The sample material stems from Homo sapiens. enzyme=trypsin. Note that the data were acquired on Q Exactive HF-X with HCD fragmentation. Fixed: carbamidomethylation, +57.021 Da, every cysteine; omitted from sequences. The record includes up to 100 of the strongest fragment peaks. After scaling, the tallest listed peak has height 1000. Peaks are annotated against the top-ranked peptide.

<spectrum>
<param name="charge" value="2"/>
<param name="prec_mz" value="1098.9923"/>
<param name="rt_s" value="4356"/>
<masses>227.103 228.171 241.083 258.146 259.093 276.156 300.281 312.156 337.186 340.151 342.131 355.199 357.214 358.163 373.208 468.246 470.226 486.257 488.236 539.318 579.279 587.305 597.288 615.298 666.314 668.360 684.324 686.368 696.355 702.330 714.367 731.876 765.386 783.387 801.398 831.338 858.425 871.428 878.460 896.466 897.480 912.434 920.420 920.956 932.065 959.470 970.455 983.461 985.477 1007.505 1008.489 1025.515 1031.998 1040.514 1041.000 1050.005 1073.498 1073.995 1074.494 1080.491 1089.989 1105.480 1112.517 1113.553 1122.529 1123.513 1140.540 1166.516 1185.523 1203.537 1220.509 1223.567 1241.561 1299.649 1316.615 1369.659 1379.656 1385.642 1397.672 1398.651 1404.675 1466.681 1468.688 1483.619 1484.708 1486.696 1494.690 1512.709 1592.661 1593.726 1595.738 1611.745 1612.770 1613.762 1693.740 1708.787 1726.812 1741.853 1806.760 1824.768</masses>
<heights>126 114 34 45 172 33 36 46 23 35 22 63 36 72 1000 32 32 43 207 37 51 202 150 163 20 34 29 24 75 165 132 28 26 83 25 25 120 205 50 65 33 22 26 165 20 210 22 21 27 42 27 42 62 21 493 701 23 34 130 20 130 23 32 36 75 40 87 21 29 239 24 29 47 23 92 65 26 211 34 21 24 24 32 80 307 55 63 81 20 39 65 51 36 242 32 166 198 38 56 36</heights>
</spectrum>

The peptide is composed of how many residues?
The peptide is 19 residues long.

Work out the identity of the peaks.
- internal PE, 227.103
- internal VK, 228.171
- b2-H2O, 241.083
- y2-H2O, 258.146
- b2, 259.093
- y2, 276.156
- internal VDP, 312.156
- b3-H2O, 340.151
- internal DPE, 342.131
- y3-H2O, 355.199
- internal EVK, 357.214
- b3, 358.163
- y3, 373.208
- b4-H2O, 468.246
- y4-H2O, 470.226
- b4, 486.257
- y4, 488.236
- y5, 587.305
- b5-H2O, 597.288
- b5, 615.298
- y6-H2O, 684.324
- a6, 686.368
- b6-H2O, 696.355
- y6, 702.330
- b6, 714.367
- b7-H3PO4, 783.387
- y7, 801.398
- y8, 858.425
- y16-H3PO4^2, 871.428
- b8-H3PO4, 896.466
- b17-H3PO4^2, 912.434
- y16^2, 920.420
- y17-H3PO4^2, 920.956
- y9, 959.470
- y18-H3PO4^2, 985.477
- b9-H3PO4, 1025.515
- p-H3PO4^2, 1050.005
- y10, 1074.494
- p-H2O^2, 1089.989
- b9-H2O, 1105.480
- b10-H3PO4, 1140.540
- y11-H2O, 1185.523
- y11, 1203.537
- b10-H2O, 1220.509
- y12, 1316.615
- y13-H3PO4, 1385.642
- b13-H3PO4, 1397.672
- y13, 1483.619
- y14-H3PO4, 1484.708
- b14-H3PO4, 1512.709
- b14-H2O, 1592.661
- y15-H3PO4, 1613.762
- b16-H3PO4, 1726.812
- y16-H3PO4, 1741.853
- b16-H2O, 1806.760
- b16, 1824.768

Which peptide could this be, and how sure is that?
EEVKEVS[+79.9663]IEDTGVDVDPEK - very strong, 99%

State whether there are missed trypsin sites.
1, C-terminal to K4.

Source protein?
Cytoskeleton-associated protein 2 (CKAP2, Q8WWK9), residues 528 to 546.

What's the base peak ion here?
m/z 373.208 is identified as y3, representing the last 3 residues (PEK), charge 1+.